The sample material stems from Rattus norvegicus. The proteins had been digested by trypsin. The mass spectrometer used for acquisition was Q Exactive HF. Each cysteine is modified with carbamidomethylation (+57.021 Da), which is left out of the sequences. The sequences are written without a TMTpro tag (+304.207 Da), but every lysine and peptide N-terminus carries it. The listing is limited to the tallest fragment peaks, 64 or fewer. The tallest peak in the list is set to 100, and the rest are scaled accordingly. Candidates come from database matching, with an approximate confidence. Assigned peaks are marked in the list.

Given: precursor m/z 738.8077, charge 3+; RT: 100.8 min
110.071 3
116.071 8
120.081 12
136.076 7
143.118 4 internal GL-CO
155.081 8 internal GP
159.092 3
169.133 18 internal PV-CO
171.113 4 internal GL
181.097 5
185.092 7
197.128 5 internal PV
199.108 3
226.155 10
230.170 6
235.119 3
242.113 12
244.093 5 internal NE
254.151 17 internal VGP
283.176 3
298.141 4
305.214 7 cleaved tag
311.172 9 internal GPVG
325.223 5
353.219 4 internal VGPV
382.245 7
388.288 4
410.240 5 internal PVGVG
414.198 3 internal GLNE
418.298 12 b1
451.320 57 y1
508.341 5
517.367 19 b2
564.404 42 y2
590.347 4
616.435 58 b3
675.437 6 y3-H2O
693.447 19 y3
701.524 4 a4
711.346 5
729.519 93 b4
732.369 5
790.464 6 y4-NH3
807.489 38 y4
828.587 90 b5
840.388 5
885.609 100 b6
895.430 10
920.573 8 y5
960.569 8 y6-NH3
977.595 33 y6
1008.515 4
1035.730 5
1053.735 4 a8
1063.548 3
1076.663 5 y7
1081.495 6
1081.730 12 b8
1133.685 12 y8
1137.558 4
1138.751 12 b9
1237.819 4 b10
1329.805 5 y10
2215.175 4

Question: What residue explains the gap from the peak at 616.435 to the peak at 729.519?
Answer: The gap comes to 113.084. The residue that fits is leucine or isoleucine (L/I), residue mass 113.084.

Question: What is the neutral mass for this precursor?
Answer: Applying (m/z − 1.00728) × 3 yields 2213.401 Da.

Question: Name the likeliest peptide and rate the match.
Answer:
* LVVLVGPVGVGLNELK (confidence 99%)

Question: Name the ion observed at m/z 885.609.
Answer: At m/z 885.609 the ion is b6, which denotes the first 6 residues (LVVLVG), charge 1+.

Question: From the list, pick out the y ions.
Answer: y1, y2, y3, y4, y5, y6, y7, y8 and y10.

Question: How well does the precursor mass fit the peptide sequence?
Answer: The calculated value is m/z 738.8076, and the resulting error is +0.2 ppm.

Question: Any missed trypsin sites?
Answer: No missed cleavages.